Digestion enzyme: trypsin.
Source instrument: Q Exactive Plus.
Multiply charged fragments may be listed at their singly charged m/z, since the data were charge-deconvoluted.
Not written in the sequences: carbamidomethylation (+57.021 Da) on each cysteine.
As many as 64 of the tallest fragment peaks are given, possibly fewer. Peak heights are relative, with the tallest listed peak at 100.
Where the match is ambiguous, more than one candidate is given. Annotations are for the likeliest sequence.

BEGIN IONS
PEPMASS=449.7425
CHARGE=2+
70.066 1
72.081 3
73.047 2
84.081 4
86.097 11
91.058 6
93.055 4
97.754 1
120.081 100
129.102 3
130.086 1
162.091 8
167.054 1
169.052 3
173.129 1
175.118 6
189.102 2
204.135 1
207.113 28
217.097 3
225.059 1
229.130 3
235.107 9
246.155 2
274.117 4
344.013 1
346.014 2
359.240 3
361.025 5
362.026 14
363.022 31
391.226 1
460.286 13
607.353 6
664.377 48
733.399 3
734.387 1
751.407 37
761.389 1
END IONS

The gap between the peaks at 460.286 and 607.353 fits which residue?
With a residue mass of 147.068, phenylalanine (F) matches the gap of 147.067.

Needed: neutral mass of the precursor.
897.470 Da, the result of (m/z minus 1.00728) times 2.

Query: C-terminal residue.
R, arginine.

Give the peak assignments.
y1 175.118
y2 246.155
y3 359.240
y4 460.286
y5 607.353
y6 664.377
y7 751.407
b2 235.107
y2-NH3 229.130
y7-H2O 733.399
y7-NH3 734.387
b2-H2O 217.097
b3-H2O 274.117
a2 207.113
Imm-L/I 86.097
Imm-F 120.081

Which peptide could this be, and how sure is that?
FSGFTIAR (99%)

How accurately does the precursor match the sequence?
Calculated m/z: 449.7427; error: -0.5 ppm.

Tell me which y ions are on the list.
y1, y2, y3, y4, y5, y6 and y7.